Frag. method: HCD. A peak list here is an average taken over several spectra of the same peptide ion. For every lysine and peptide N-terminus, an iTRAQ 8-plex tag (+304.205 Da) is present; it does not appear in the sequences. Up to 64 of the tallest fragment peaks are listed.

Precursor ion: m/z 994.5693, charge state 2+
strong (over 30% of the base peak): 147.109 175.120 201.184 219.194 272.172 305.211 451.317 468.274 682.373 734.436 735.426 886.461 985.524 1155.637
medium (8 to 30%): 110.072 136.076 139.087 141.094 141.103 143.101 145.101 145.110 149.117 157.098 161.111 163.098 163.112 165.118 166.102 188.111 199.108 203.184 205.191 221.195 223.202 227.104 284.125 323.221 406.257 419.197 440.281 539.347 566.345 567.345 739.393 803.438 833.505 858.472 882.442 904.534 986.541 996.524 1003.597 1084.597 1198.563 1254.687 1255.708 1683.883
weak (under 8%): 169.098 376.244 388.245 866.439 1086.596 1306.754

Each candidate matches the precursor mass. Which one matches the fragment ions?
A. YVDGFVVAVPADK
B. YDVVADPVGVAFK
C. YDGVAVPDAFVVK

A, sequence YVDGFVVAVPADK. Compare the matched b and y ions: 16 for A, 4 for B and 3 for C.

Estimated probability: 0.99
Interpreted peaks: 136.076 immonium Y | 284.125 PAD internal | 305.211 cleaved tag | 419.197 VDGF internal | 440.281 a1 | 451.317 y1 | 468.274 b1 | 539.347 a2 | 566.345 y2 | 567.345 b2 | 682.373 b3 | 734.436 y4 | 735.426 y4 13C | 739.393 b4 | 833.505 y5 | 858.472 a5 | 886.461 b5 | 904.534 y6 | 985.524 b6 | 986.541 b6 13C | 1003.597 y7 | 1084.597 b7 | 1155.637 b8 | 1254.687 b9 | 1255.708 b9 13C | 1306.754 y10